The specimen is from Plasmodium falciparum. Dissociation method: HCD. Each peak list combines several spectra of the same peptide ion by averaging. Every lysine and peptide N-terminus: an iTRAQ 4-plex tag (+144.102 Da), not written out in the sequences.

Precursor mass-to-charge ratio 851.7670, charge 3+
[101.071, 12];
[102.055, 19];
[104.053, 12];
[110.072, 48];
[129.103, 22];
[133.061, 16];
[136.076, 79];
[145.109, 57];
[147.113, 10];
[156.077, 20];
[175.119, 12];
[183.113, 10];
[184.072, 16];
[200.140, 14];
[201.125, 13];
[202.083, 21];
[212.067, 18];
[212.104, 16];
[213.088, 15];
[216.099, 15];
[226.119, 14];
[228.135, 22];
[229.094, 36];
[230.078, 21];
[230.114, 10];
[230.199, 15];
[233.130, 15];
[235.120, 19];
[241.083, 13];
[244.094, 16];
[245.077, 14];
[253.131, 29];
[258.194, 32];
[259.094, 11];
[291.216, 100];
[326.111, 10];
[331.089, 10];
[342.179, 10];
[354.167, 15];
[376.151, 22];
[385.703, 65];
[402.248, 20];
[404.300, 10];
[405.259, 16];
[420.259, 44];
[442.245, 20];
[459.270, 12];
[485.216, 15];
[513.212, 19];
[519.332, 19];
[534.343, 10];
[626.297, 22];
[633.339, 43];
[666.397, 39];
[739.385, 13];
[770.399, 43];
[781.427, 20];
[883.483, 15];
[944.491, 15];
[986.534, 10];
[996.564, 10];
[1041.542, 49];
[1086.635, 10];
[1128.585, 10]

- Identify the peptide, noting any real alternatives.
  IPYDHIISNNNSPYDFVEK - high, 99%

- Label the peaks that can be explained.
  291.216 [y1] | 420.259 [y2] | 519.332 [y3] | 666.397 [y4] | 781.427 [y5] | 944.491 [y6] | 1041.542 [y7] | 258.194 [b1] | 633.339 [b4] | 770.399 [b5] | 385.703 [b5(2+)] | 883.483 [b6] | 442.245 [b6(2+)] | 996.564 [b7] | 402.248 [y2-18] | 230.199 [a1] | 183.113 [int(IS-18)] | 184.072 [int(SN-18)] | 201.125 [int(IS)] | 202.083 [int(SN)] | 229.094 [int(NN)] | 376.151 [int(PYD)] | 513.212 [int(PYDH)] | 626.297 [int(PYDHI)] | 739.385 [int(PYDHII)] | 102.055 [E immonium] | 110.072 [H immonium] | 136.076 [Y immonium] | 145.109 [intact tag]

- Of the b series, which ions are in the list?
  b1, b4, b5, b6 and b7.

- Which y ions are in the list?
  y1, y2, y3, y4, y5, y6 and y7.

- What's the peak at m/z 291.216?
  m/z: 291.216 | Ion: y1 | Description: the last residue (K), charge 1+